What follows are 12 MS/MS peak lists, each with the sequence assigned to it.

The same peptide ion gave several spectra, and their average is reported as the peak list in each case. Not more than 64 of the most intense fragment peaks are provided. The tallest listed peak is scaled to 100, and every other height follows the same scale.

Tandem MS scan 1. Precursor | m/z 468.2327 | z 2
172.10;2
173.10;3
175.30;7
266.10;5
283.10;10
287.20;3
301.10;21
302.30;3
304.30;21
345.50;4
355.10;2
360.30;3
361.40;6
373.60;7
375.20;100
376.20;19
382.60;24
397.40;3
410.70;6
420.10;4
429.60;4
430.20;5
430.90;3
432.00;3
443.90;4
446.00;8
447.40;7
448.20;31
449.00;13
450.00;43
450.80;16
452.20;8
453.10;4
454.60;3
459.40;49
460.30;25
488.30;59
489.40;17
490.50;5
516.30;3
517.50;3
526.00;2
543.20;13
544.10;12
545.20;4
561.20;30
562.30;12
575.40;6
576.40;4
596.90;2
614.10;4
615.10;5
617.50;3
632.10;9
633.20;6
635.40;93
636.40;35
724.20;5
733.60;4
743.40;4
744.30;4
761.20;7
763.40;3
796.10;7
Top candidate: DGQFIAER
Posterior probability: 99%
Mods: none | Elemental formula: C40H62N12O14
Explained peaks: 173.10 is b(2) | 283.10 is b(3)-H2O | 287.20 is y(2)-NH3 | 301.10 is b(3) | 304.30 is y(2) | 375.20 is y(3) | 376.20 is y(3) M+1 | 430.20 is b(4)-H2O | 448.20 is b(4) | 459.40 is precursor-H2O^2+ | 488.30 is y(4) | 489.40 is y(4) M+1 | 543.20 is b(5)-H2O | 561.20 is b(5) | 562.30 is b(5) M+1 | 635.40 is y(5) | 636.40 is y(5) M+1 | 743.40 is b(7)-H2O | 744.30 is b(7)-NH3 | 763.40 is y(6)

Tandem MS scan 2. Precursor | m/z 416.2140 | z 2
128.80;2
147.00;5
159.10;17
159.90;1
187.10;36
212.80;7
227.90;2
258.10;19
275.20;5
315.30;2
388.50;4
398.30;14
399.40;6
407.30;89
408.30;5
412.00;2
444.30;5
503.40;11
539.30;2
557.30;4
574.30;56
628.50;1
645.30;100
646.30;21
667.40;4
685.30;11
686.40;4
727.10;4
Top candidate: DAAADLQK
Posterior probability: 99%
Mods: none | Elemental formula: C34H58N10O14
Explained peaks: 147.00 is y(1) | 159.10 is a(2) | 187.10 is b(2) | 258.10 is b(3) | 275.20 is y(2) | 407.30 is precursor-H2O^2+ | 444.30 is b(5) | 503.40 is y(4) | 539.30 is b(6)-H2O | 574.30 is y(5) | 645.30 is y(6) | 646.30 is y(6) M+1 | 667.40 is b(7)-H2O | 685.30 is b(7) | 686.40 is b(7) M+1

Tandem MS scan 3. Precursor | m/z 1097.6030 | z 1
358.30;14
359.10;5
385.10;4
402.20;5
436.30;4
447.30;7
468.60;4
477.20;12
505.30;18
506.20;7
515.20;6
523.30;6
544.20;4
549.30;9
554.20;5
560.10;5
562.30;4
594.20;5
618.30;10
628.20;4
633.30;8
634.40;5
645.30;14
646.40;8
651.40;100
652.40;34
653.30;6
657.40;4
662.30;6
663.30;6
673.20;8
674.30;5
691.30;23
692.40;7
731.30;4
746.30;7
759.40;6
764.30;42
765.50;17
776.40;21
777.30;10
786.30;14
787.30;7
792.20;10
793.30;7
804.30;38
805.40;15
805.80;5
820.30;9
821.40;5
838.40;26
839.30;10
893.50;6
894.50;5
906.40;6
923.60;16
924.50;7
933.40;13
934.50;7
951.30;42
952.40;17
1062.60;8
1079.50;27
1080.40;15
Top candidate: FGELPFLFK
Posterior probability: 99%
Mods: none | Elemental formula: C57H80N10O12
Explained peaks: 651.40 is y(5) | 652.40 is y(5) M+1 | 673.20 is b(6)-H2O | 674.30 is b(6)-H2O M+1 | 691.30 is b(6) | 692.40 is b(6) M+1 | 764.30 is y(6) | 776.40 is a(7) | 786.30 is b(7)-H2O | 787.30 is b(7)-H2O M+1 | 804.30 is b(7) | 805.40 is b(7) M+1 | 933.40 is b(8)-H2O | 934.50 is b(8)-H2O M+1 | 951.30 is b(8) | 952.40 is b(8) M+1 | 1079.50 is precursor-H2O

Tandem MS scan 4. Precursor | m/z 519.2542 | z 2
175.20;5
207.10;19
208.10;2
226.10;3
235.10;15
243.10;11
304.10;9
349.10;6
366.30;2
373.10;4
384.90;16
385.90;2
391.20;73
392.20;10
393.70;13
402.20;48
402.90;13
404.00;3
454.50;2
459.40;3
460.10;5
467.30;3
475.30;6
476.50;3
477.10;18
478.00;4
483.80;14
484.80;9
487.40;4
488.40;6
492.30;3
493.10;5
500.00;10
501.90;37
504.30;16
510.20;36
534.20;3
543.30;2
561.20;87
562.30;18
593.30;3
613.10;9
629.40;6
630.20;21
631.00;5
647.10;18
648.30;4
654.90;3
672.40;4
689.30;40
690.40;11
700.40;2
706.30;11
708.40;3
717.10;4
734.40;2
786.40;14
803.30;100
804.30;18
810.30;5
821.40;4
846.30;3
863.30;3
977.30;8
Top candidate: AYNQGLSER
Posterior probability: 99%
Mods: none | Elemental formula: C43H68N14O16
Explained peaks: 175.20 is y(1) | 207.10 is a(2) | 235.10 is b(2) | 304.10 is y(2) | 349.10 is b(3) | 373.10 is y(3)-H2O | 391.20 is y(3) | 392.20 is y(3) M+1 | 402.20 is y(7)^2+ | 460.10 is b(4)-NH3 | 477.10 is b(4) | 478.00 is b(4) M+1 | 483.80 is y(8)^2+ | 504.30 is y(4) | 510.20 is precursor-H2O^2+ | 534.20 is b(5) | 543.30 is y(5)-H2O | 561.20 is y(5) | 562.30 is y(5) M+1 | 630.20 is b(6)-NH3 | 647.10 is b(6) | 689.30 is y(6) | 690.40 is y(6) M+1 | 706.30 is a(7) | 734.40 is b(7) | 786.40 is y(7)-NH3 | 803.30 is y(7) | 804.30 is y(7) M+1 | 846.30 is b(8)-NH3 | 863.30 is b(8)

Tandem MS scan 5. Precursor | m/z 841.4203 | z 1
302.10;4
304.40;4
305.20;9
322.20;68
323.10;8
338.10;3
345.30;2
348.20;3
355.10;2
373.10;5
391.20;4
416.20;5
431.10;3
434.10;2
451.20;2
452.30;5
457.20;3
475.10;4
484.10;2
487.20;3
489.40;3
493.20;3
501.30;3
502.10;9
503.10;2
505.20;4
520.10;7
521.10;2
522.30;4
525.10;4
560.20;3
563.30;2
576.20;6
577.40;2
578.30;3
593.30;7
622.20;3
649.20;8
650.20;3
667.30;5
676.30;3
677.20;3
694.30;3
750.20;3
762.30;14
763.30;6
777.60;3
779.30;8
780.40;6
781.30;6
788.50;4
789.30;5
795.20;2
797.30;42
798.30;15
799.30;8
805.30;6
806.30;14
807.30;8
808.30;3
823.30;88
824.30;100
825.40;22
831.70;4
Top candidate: FTAAEFR
Posterior probability: 99%
Mods: none | Elemental formula: C39H56N10O11
Explained peaks: 305.20 is y(2)-NH3 | 322.20 is y(2) | 502.10 is b(5)-H2O | 503.10 is b(5)-H2O M+1 | 649.20 is b(6)-H2O | 650.20 is b(6)-H2O M+1 | 823.30 is precursor-H2O | 824.30 is precursor-NH3

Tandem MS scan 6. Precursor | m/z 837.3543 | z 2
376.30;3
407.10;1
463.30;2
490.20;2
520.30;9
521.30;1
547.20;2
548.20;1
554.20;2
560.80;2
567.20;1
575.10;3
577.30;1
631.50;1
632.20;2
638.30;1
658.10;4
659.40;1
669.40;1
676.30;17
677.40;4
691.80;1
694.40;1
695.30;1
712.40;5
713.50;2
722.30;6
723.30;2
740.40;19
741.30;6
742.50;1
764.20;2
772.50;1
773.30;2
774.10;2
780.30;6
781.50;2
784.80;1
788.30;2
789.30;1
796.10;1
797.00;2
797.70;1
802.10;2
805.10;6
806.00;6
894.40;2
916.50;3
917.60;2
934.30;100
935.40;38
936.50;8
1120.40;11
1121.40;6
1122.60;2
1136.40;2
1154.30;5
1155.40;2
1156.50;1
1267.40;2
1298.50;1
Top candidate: AGYDM[Oxidation]WPGPYGSGGSR
Posterior probability: 99%
Mods: oxidation on M5 | Elemental formula: C73H100N20O24S
Explained peaks: 376.30 is y(4) | 520.30 is y(6) | 521.30 is y(6) M+1 | 712.40 is a(6) | 722.30 is b(6)-H2O | 723.30 is b(6)-H2O M+1 | 740.40 is b(6) | 741.30 is b(6) M+1 | 773.30 is y(14)^2+ | 780.30 is y(8) | 894.40 is b(8) | 916.50 is y(10)-H2O | 917.60 is y(10)-H2O M+1 | 934.30 is y(10) | 935.40 is y(10) M+1 | 1120.40 is y(11) | 1121.40 is y(11) M+1 | 1154.30 is b(10) | 1155.40 is b(10) M+1 | 1267.40 is y(12)

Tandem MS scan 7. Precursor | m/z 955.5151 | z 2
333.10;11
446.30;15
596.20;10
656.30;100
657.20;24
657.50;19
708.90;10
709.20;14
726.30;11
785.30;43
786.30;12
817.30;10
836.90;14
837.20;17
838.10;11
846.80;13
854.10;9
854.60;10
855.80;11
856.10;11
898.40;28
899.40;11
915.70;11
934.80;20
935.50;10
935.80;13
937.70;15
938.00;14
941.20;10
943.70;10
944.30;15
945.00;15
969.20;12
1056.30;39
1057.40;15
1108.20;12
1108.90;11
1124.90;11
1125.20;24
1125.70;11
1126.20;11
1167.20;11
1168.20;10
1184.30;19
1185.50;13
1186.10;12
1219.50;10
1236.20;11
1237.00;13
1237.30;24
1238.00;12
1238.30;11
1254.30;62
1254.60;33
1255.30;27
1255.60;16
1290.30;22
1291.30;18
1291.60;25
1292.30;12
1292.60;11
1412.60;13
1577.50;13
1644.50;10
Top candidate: AQLADNLQSALEPILADK
Posterior probability: 99%
Mods: none | Elemental formula: C83H140N22O29
Explained peaks: 333.10 is y(3) | 446.30 is y(4) | 596.20 is b(6)-NH3 | 656.30 is y(6) | 657.20 is y(6) M+1 | 709.20 is b(7)-NH3 | 726.30 is b(7) | 785.30 is y(7) | 786.30 is y(7) M+1 | 837.20 is b(8)-NH3 | 838.10 is b(8)-NH3 M+1 | 854.10 is b(8) | 855.80 is y(16)^2+ | 898.40 is y(8) | 899.40 is y(8) M+1 | 941.20 is b(9) | 969.20 is y(9) | 1056.30 is y(10) | 1057.40 is y(10) M+1 | 1184.30 is y(11) | 1185.50 is y(11) M+1 | 1254.30 is b(12)

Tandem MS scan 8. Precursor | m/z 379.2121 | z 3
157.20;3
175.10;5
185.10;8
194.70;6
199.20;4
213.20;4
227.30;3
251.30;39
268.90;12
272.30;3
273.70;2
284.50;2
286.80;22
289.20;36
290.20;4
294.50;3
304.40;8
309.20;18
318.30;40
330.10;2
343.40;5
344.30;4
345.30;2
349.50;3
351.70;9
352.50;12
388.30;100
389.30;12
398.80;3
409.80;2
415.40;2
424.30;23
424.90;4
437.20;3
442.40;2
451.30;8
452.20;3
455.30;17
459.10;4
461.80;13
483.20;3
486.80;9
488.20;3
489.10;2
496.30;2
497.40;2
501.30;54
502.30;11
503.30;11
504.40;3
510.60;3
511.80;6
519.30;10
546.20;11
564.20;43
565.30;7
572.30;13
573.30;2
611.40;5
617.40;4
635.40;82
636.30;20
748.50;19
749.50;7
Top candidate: DHPTIALVNR
Posterior probability: 99%
Mods: none | Elemental formula: C49H82N16O15
Explained peaks: 175.10 is y(1) | 251.30 is y(4)^2+ | 286.80 is y(5)^2+ | 289.20 is y(2) | 309.20 is b(6)-H2O^2+ | 318.30 is b(6)^2+ | 343.40 is y(6)^2+ | 388.30 is y(3) | 389.30 is y(3) M+1 | 424.30 is b(8)^2+ | 442.40 is y(8)^2+ | 451.30 is b(4) | 452.20 is b(4) M+1 | 501.30 is y(4) | 502.30 is y(4) M+1 | 564.20 is b(5) | 565.30 is b(5) M+1 | 572.30 is y(5) | 573.30 is y(5) M+1 | 635.40 is b(6) | 636.30 is b(6) M+1 | 748.50 is b(7) | 749.50 is b(7) M+1

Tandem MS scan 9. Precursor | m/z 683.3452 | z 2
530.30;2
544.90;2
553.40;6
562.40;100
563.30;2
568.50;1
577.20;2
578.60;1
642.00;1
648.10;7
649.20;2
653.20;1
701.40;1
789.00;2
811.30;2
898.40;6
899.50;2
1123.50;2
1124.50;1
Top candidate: EIPQSYAM[Oxidation]AIAR
Posterior probability: 90%
Mods: oxidation on M8 | Elemental formula: C59H96N16O19S
Explained peaks: 553.40 is y(10)-H2O^2+ | 562.40 is y(10)^2+ | 577.20 is y(5) | 811.30 is y(7) | 898.40 is y(8) | 899.50 is y(8) M+1 | 1123.50 is y(10) | 1124.50 is y(10) M+1

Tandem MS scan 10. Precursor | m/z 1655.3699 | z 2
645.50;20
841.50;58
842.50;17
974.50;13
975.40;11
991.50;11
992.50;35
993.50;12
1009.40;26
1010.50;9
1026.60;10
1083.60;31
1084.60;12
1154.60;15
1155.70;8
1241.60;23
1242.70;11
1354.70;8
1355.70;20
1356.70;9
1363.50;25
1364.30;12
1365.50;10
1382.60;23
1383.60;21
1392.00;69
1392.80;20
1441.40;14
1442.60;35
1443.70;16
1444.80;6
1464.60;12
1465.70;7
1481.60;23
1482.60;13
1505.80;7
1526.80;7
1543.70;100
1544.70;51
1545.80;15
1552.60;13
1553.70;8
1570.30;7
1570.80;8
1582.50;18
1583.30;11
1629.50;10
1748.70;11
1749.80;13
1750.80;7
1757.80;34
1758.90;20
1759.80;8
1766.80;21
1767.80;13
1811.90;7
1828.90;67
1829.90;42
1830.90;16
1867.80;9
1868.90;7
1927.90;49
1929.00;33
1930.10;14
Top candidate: GIEEVGPNNVPYIVATITSNSAGGQPVSLANLK
Posterior probability: 99%
Mods: none | Elemental formula: C145H237N39O49
Explained peaks: 645.50 is y(6) | 841.50 is y(8) | 842.50 is y(8) M+1 | 991.50 is b(10)-H2O | 992.50 is b(10)-NH3 | 993.50 is b(10)-NH3 M+1 | 1009.40 is b(10) | 1010.50 is b(10) M+1 | 1026.60 is y(10) | 1083.60 is y(11) | 1084.60 is y(11) M+1 | 1154.60 is y(12) | 1155.70 is y(12) M+1 | 1241.60 is y(13) | 1242.70 is y(13) M+1 | 1354.70 is a(13) | 1355.70 is y(14) | 1356.70 is y(14) M+1 | 1363.50 is y(27)^2+ | 1382.60 is b(13) | 1383.60 is b(13) M+1 | 1392.00 is y(28)^2+ | 1441.40 is y(29)^2+ | 1442.60 is y(15) | 1443.70 is y(15) M+1 | 1464.60 is b(14)-NH3 | 1465.70 is b(14)-NH3 M+1 | 1481.60 is b(14) | 1482.60 is b(14) M+1 | 1505.80 is y(30)^2+ | 1526.80 is y(16)-NH3 | 1543.70 is y(16) | 1544.70 is y(16) M+1 | 1552.60 is b(15) | 1553.70 is b(15) M+1 | 1570.30 is y(31)^2+ | 1748.70 is b(17)-H2O | 1749.80 is b(17)-NH3 | 1750.80 is b(17)-NH3 M+1 | 1757.80 is y(18) | 1758.90 is y(18) M+1 | 1766.80 is b(17) | 1767.80 is b(17) M+1 | 1811.90 is y(19)-NH3 | 1828.90 is y(19) | 1829.90 is y(19) M+1 | 1867.80 is b(18) | 1868.90 is b(18) M+1 | 1927.90 is y(20) | 1929.00 is y(20) M+1

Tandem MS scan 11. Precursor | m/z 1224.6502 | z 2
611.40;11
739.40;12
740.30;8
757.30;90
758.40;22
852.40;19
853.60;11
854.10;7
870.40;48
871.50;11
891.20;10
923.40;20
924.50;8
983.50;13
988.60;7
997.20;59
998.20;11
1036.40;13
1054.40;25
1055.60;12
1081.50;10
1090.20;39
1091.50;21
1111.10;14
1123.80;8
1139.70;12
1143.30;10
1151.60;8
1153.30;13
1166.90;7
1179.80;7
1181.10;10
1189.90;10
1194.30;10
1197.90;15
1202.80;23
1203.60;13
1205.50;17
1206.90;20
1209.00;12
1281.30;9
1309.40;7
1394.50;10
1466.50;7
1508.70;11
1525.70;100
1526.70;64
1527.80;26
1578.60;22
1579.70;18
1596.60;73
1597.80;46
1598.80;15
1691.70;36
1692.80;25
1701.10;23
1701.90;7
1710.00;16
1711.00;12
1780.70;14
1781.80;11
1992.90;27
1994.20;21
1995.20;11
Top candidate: GIVWPDAIAPFQVAILPMNMHK
Posterior probability: 99%
Mods: none | Elemental formula: C115H178N28O27S2
Explained peaks: 739.40 is b(7) | 757.30 is y(6) | 758.40 is y(6) M+1 | 852.40 is b(8) | 853.60 is b(8) M+1 | 870.40 is y(7) | 871.50 is y(7) M+1 | 891.20 is y(16)^2+ | 923.40 is b(9) | 924.50 is b(9) M+1 | 983.50 is y(8) | 997.20 is y(18)^2+ | 1036.40 is y(9)-H2O | 1054.40 is y(9) | 1055.60 is y(9) M+1 | 1090.20 is y(19)^2+ | 1139.70 is y(20)^2+ | 1151.60 is b(21)^2+ | 1153.30 is y(10) | 1394.50 is b(13) | 1508.70 is y(13)-NH3 | 1525.70 is y(13) | 1526.70 is y(13) M+1 | 1578.60 is b(15) | 1579.70 is b(15) M+1 | 1596.60 is y(14) | 1691.70 is b(16) | 1692.80 is b(16) M+1 | 1710.00 is y(15) | 1711.00 is y(15) M+1 | 1780.70 is y(16) | 1781.80 is y(16) M+1 | 1992.90 is y(18)

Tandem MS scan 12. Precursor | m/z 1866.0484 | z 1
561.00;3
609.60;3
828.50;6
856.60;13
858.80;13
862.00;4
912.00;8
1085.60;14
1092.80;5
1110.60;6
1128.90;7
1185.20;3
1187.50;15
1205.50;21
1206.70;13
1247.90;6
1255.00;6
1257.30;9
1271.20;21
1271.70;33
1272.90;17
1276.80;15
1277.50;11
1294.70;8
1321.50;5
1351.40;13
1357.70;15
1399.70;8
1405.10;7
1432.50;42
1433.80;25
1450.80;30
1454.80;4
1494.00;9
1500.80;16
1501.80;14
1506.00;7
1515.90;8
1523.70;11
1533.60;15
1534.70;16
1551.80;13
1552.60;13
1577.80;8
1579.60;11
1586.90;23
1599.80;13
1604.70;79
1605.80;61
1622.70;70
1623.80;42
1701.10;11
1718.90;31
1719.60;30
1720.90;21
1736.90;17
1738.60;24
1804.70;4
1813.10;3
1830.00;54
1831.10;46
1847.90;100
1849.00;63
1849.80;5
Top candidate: EHVTKPVVGYIAGVTAPK
Posterior probability: 99%
Mods: none | Elemental formula: C86H140N22O24
Explained peaks: 1110.60 is b(10) | 1205.50 is b(11)-H2O | 1206.70 is b(11)-H2O M+1 | 1271.70 is y(13) | 1276.80 is b(12)-H2O | 1294.70 is b(12) | 1399.70 is y(14) | 1432.50 is b(14)-H2O | 1450.80 is b(14) | 1500.80 is y(15) | 1501.80 is y(15) M+1 | 1523.70 is a(15) | 1533.60 is b(15)-H2O | 1551.80 is b(15) | 1599.80 is y(16) | 1604.70 is b(16)-H2O | 1605.80 is b(16)-H2O M+1 | 1622.70 is b(16) | 1623.80 is b(16) M+1 | 1718.90 is y(17)-H2O | 1736.90 is y(17) | 1847.90 is precursor-H2O

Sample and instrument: Source species: Escherichia coli. Acquired with CID fragmentation. Fragment masses are of low resolution, good to about 0.5 m/z.